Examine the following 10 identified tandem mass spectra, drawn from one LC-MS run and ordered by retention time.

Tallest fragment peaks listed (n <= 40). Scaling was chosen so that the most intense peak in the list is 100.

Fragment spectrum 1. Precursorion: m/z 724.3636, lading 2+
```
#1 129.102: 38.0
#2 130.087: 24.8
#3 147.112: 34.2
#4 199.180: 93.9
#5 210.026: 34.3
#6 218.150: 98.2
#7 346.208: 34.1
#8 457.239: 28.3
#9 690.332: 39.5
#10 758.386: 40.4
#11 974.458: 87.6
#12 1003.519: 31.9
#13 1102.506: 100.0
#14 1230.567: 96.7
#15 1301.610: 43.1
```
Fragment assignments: 147.112 = y1+, 218.150 = y2+, 346.208 = y3+, 690.332 = y6+, 758.386 = b6+, 974.458 = b8+, 1102.506 = b9+, 1230.567 = b10+, 1301.610 = b11+, 129.102 = y1-H2O+, 130.087 = y1-NH3+, 457.239 = y4-NH3+, 199.180 = a2+
Sequence: IIMREDSEQQAK (90%)
Modified residues: none
Chemical formula: C59H102N18O22S
Protein match: serine O-acetyltransferase (cysE, Q9HXI6)
Precursor neutral mass: 1446.713 Da

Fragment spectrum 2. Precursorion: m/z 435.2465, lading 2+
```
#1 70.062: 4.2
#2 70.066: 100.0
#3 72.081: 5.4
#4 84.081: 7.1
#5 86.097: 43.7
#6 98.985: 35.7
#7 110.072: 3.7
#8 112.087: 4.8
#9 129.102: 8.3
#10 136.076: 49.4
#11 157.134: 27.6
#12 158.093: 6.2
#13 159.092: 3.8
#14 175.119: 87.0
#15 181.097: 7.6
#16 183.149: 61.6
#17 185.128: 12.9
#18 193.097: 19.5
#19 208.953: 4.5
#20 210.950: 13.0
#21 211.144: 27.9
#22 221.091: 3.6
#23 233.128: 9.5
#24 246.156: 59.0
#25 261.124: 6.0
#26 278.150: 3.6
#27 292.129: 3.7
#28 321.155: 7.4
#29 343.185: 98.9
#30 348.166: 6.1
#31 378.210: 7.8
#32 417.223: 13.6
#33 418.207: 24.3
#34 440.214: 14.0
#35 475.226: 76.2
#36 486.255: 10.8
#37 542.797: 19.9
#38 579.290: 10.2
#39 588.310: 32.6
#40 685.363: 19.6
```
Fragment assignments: 175.119 = y1+, 246.156 = y2+, 418.207 = y4+, 475.226 = y5+, 588.310 = y6+, 685.363 = y7+, 343.185 = y7++, 185.128 = b2+, 158.093 = y1-NH3+, 157.134 = a2+, 183.149 = int PL-CO, 211.144 = int PL, 440.214 = int PLGGD, 70.066 = imm P, 86.097 = imm L/I, 112.087 = imm R-NH3
Sequence: LAPLGGDAR (99%)
Modified residues: none
Chemical formula: C37H64N12O12
Protein match: Enoyl-[acyl-carrier-protein] reductase [NADH] (fabV, Q9HZP8)
Precursor neutral mass: 868.478 Da

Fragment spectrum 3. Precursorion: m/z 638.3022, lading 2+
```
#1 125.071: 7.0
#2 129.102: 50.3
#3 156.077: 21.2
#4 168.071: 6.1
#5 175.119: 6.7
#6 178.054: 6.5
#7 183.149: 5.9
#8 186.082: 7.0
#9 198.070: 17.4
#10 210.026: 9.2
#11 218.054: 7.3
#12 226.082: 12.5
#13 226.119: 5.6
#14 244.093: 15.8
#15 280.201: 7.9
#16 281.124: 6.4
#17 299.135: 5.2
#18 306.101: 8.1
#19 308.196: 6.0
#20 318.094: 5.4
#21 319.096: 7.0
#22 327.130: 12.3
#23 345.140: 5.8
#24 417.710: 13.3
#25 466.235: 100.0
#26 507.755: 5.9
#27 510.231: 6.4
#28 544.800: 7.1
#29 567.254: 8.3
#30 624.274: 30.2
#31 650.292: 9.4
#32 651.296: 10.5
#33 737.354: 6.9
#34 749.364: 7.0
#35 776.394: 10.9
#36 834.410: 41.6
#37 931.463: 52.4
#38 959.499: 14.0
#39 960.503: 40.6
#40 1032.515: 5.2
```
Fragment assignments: 156.077 = y1+, 510.231 = y5+, 567.254 = y6+, 624.274 = y7+, 737.354 = y8+, 834.410 = y9+, 417.710 = y9++, 931.463 = y10+, 466.235 = y10++, 1032.515 = y11+, 244.093 = b2+, 345.140 = b3+, 507.755 = y11-H2O++, 226.082 = b2-H2O+, 327.130 = b3-H2O+, 226.119 = int GPA, 308.196 = int PPI
Sequence: ENTPPIGGPAGEH (99%)
Modified residues: none
Chemical formula: C54H82N16O20
Protein match: ATP-dependent zinc metalloprotease FtsH (ftsH, Q9HV48)
Precursor neutral mass: 1274.590 Da

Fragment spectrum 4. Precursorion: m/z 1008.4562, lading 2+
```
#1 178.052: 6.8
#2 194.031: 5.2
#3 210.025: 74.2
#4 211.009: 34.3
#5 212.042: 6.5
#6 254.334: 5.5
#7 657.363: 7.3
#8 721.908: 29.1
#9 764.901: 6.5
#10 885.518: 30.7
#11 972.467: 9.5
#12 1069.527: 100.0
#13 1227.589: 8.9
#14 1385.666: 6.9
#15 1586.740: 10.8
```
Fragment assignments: 972.467 = y9+, 1069.527 = y10+, 1227.589 = y12+, 1385.666 = y14+, 1586.740 = y17+
Sequence: DWQGGSGTGTPPANLEESGR (90%)
Modified residues: none
Chemical formula: C83H126N26O33
Protein match: ATP-dependent zinc metalloprotease FtsH (ftsH, Q9HV48)
Precursor neutral mass: 2014.898 Da

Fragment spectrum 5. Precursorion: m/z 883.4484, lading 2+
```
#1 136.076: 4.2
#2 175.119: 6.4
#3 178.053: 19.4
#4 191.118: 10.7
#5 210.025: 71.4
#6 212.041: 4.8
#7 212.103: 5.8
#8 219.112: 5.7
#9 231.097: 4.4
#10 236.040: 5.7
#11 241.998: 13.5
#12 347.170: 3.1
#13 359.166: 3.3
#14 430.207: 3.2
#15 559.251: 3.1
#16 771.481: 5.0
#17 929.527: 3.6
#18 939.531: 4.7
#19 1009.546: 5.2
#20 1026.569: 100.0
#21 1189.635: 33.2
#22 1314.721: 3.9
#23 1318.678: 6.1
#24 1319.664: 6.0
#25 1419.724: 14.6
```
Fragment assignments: 175.119 = y1+, 929.527 = y9+, 1026.569 = y10+, 1189.635 = y11+, 1318.678 = y12+, 1419.724 = y13+, 219.112 = b2+, 347.170 = b3+, 1009.546 = y10-NH3+, 430.207 = b4-H2O+, 559.251 = b5-H2O+, 191.118 = a2+, 212.103 = int PN, 231.097 = int TE, 136.076 = imm Y
Sequence: AFQTEYPNGQASALIR (90%)
Modified residues: none
Chemical formula: C78H120N22O25
Protein match: ABC-type transport auxiliary lipoprotein component domain-containing protein (PA3214, Q9HZ26)
Precursor neutral mass: 1764.882 Da

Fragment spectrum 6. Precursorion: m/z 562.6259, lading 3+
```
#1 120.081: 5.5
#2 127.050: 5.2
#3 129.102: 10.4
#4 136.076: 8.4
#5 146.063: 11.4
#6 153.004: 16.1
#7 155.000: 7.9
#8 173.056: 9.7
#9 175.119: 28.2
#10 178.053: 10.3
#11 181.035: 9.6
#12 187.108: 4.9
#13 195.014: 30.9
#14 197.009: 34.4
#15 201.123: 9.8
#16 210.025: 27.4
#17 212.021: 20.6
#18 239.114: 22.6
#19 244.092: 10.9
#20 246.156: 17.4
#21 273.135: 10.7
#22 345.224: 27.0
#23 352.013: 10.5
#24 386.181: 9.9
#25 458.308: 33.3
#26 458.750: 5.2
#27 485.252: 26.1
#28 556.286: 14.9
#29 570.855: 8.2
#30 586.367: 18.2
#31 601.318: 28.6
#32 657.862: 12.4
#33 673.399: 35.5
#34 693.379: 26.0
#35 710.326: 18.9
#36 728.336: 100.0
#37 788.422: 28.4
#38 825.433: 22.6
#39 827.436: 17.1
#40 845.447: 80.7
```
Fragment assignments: 175.119 = y1+, 246.156 = y2+, 345.224 = y3+, 458.308 = y4+, 586.367 = y5+, 673.399 = y6+, 788.422 = y7+, 845.447 = y8+, 601.318 = y12++, 239.114 = b2+, 386.181 = b3+, 485.252 = b4+, 556.286 = b5+, 728.336 = b7+, 827.436 = y8-H2O+, 710.326 = b7-H2O+, 173.056 = int GD, 244.092 = int AGD, 120.081 = imm F
Sequence: HTFVAGDIGDSQLVAR (99%)
Modified residues: none
Chemical formula: C73H116N22O24
Protein match: dTDP-glucose 4,6-dehydratase (rmlB, Q9HU24)
Precursor neutral mass: 1684.856 Da

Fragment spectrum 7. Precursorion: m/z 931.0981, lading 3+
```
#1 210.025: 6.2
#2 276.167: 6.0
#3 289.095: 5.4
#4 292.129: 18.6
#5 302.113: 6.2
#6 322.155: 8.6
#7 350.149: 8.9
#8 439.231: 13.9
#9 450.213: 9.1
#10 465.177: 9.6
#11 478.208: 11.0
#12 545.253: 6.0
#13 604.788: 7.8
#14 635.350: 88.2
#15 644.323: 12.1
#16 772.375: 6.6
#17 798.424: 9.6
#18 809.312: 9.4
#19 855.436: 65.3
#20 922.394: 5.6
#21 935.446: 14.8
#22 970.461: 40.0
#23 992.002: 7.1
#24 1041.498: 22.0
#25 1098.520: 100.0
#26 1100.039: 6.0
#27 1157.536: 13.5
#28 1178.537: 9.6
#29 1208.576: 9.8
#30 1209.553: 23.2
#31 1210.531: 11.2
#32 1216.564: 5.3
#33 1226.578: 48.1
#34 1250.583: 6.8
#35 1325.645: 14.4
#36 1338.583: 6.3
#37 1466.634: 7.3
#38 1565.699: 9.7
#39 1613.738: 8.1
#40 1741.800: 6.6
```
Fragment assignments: 276.167 = y2+, 439.231 = y3+, 635.350 = y5+, 855.436 = y7+, 970.461 = y8+, 1041.498 = y9+, 1098.520 = y10+, 1226.578 = y11+, 1325.645 = y12+, 1613.738 = y14+, 1741.800 = y15+, 935.446 = y16++, 992.002 = y17++, 1100.039 = y19++, 1157.536 = y20++, 1250.583 = y21++, 292.129 = b3+, 478.208 = b4+, 809.312 = b7+, 922.394 = b8+, 1178.537 = b10+, 1338.583 = b11+, 1466.634 = b12+, 1565.699 = b13+, 1208.576 = y11-H2O+, 1209.553 = y11-NH3+, 604.788 = y11-H2O++, 450.213 = a4+, 289.095 = int QC[Carbamidomethyl], 302.113 = int WD, 322.155 = int YW-CO, 350.149 = int YW, 465.177 = int YWD, 545.253 = int KQC[Carbamidomethyl]Q
Sequence: GAYWDSEIKQC[Carbamidomethyl]QVQGADGYPVYTR (99%)
Modified residues: carbamidomethylation on C11
Chemical formula: C123H179N33O40S
Protein match: Bifunctional protein PutA (putA, Q9I5F6)
Precursor neutral mass: 2790.272 Da

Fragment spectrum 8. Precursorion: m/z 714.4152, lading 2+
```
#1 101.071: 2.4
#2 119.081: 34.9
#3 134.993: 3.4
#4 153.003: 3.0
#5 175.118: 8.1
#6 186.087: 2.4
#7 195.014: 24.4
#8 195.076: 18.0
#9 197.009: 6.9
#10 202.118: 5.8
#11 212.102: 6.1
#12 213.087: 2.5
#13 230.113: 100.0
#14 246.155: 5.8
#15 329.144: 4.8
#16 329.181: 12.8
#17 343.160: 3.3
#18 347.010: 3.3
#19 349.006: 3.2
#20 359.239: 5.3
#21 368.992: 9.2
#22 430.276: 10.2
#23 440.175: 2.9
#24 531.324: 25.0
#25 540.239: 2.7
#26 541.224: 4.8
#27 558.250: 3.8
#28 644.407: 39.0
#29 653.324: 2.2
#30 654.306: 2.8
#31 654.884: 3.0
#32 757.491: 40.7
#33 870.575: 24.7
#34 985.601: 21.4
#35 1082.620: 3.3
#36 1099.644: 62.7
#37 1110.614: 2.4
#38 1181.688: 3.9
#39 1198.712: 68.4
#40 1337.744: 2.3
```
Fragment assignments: 175.118 = y1+, 246.155 = y2+, 359.239 = y3+, 430.276 = y4+, 531.324 = y5+, 644.407 = y6+, 757.491 = y7+, 870.575 = y8+, 985.601 = y9+, 1099.644 = y10+, 1198.712 = y11+, 230.113 = b2+, 329.181 = b3+, 558.250 = b5+, 1082.620 = y10-NH3+, 1181.688 = y11-NH3+, 654.884 = y12-H2O++, 212.102 = b2-H2O+, 213.087 = b2-NH3+, 540.239 = b5-H2O+, 541.224 = b5-NH3+, 653.324 = b6-H2O+, 654.306 = b6-NH3+, 202.118 = a2+, 329.144 = int VND, 343.160 = int NDL, 101.071 = imm Q
Sequence: TQVNDLLLTALAR (99%)
Modified residues: none
Chemical formula: C62H110N18O20
Precursor neutral mass: 1426.816 Da

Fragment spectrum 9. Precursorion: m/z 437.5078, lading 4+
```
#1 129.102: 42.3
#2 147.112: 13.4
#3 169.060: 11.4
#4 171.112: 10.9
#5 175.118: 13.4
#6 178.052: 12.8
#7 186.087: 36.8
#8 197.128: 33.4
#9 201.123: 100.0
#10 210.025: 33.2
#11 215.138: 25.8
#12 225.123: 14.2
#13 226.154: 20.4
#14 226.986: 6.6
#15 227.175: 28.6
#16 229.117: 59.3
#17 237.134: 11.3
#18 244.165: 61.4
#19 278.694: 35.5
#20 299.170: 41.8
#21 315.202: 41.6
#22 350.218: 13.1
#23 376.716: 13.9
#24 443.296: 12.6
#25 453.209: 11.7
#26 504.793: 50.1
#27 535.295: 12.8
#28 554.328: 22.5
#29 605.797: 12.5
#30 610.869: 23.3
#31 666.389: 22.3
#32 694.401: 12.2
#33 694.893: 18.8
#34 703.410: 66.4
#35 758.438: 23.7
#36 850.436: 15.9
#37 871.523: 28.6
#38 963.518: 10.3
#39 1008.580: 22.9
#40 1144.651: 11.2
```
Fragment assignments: 147.112 = y1+, 244.165 = y2+, 315.202 = y3+, 443.296 = y4+, 278.694 = y5++, 758.438 = y7+, 871.523 = y8+, 1008.580 = y9+, 504.793 = y9++, 554.328 = y10++, 610.869 = y11++, 703.410 = y13++, 229.117 = b2+, 129.102 = y1-H2O+, 226.154 = y2-H2O+, 666.389 = y12-NH3++, 694.401 = y13-H2O++, 694.893 = y13-NH3++, 201.123 = a2+, 171.112 = int LG, 186.087 = int GQ, 237.134 = int VH, 299.170 = int LGQ, 350.218 = int IVH, 453.209 = int HLSD
Sequence: VELGQIVHLSDLKAPK (99%)
Modified residues: none
Chemical formula: C79H135N21O23
Protein match: Large ribosomal subunit protein bL25 (rplY, Q9HVC4)
Precursor neutral mass: 1746.002 Da

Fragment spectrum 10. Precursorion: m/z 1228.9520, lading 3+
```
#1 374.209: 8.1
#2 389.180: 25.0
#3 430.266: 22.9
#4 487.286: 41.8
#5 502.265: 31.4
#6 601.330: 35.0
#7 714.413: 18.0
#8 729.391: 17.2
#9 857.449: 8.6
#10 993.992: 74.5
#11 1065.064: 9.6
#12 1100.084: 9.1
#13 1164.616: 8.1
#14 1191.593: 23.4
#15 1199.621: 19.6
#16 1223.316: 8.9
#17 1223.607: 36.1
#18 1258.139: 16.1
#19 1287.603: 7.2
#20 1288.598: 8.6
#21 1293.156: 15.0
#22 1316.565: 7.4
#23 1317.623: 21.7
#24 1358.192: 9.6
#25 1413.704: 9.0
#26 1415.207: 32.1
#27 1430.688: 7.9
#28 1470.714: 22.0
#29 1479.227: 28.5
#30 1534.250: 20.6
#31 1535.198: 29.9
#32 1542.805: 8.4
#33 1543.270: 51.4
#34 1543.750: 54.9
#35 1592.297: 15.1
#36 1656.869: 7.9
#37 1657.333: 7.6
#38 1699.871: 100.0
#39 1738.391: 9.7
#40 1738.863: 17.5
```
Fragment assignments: 430.266 = y4+, 487.286 = y5+, 714.413 = y7+, 1100.084 = y21++, 1199.621 = y23++, 1592.297 = y30++, 374.209 = b3+, 502.265 = b4+, 601.330 = b5+, 729.391 = b6+, 857.449 = b7+, 1534.250 = b28-H2O++, 389.180 = int PYQ
Sequence: LPYQVQQDEADAQASLATIRADEEQTVNIGPSVK (90%)
Modified residues: none
Chemical formula: C157H254N44O58
Protein match: NH(3)-dependent NAD(+) synthetase (nadE, Q9HUP3)
Precursor neutral mass: 3683.834 Da

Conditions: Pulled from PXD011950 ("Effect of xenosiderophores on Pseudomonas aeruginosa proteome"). This one is from Pseudomonas aeruginosa PAO1. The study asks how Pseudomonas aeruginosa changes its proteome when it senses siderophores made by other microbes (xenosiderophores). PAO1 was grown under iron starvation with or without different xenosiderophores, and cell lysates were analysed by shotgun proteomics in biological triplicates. Sample details: strain: PAO1; material: cell lysate; medium: iron-starvation medium. Protease for the digest: trypsin. Spectra from Q Exactive.